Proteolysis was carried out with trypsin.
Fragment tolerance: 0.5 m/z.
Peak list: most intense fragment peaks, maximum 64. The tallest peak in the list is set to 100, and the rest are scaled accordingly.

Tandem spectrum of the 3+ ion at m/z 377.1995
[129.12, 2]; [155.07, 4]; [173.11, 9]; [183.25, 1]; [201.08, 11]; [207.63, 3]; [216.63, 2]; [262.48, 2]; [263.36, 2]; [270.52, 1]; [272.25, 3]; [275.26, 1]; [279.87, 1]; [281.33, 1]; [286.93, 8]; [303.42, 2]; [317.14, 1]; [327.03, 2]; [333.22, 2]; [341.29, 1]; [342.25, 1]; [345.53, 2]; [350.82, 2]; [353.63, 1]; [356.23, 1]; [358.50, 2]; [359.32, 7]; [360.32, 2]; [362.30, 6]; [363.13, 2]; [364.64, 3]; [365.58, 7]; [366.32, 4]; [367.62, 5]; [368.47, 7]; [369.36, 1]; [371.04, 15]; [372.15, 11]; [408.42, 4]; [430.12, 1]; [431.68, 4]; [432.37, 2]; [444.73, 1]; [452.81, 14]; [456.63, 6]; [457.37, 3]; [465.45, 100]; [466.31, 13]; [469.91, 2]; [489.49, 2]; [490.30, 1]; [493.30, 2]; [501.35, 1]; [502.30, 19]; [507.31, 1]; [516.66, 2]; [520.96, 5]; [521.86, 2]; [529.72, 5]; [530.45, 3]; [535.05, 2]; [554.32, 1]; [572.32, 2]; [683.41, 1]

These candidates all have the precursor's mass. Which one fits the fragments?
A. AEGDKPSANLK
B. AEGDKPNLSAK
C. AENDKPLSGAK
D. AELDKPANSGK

Final answer: C, AENDKPLSGAK.

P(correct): 0.99
Fragment assignments: 362.30 is y4+; 572.32 is y6+; 350.82 is y7++; 408.42 is y8++; 465.45 is y9++; 201.08 is b2+; 173.11 is a2+